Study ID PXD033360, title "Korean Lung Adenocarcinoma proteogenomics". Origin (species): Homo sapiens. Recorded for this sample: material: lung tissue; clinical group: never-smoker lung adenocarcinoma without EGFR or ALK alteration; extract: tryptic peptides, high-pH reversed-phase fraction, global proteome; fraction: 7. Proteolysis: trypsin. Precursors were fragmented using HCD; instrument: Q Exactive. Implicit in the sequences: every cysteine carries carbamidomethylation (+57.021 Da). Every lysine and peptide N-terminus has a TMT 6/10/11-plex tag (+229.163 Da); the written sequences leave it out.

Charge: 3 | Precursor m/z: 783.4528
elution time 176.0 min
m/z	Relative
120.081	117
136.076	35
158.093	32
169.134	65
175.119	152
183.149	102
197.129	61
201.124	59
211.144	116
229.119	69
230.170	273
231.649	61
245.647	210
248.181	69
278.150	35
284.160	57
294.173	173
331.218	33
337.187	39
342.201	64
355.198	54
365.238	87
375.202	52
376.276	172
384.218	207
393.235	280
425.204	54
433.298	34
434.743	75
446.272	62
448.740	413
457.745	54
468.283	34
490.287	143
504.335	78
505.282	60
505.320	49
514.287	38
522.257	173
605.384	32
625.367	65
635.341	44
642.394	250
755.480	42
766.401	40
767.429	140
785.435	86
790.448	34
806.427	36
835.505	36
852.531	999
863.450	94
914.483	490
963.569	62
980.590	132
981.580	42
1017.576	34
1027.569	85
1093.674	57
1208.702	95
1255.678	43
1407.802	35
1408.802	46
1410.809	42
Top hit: YPPPTELLDLQPLPVSALR (prob. 99%)
Theoretical neutral mass: 2347.3354 Da; Intensity explained: 66%; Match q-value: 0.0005; Protein match: U5 small nuclear ribonucleoprotein 200 kDa helicase (SNRNP200, O75643); Residues: 1295-1313; Protein's organism: Homo sapiens; Stretches of unproven order: P3-T5, P14-V15, S16-L18
Identified fragments: 852.53 = y8, 914.48 = b6, 393.24 = b1, 230.17 = tag ion, 642.39 = y6, 522.26 = int(PPPTE), 175.12 = y1, 490.29 = b2, 767.43 = b5-H2O, 980.59 = y9, 211.14 = int(PL), 183.15 = int(PL-CO), 1208.70 = y11, 365.24 = a1, 785.44 = b5, 1027.57 = b7, 229.12 = int(LD), 169.13 = int(PV-CO), 625.37 = y6-NH3, 342.20 = int(LLD), 446.27 = y4, 963.57 = y9-NH3, 197.13 = int(PV), 201.12 = int(LD-CO), 1093.67 = y10, 284.16 = int(PVS), 425.20 = int(PPTE), 355.20 = int(PVSA), 635.34 = int(PPPTEL), 1255.68 = b9, 755.48 = y7, 835.51 = y8-NH3, 136.08 = immonium Y, 468.28 = int(PVSAL), 158.09 = y1-NH3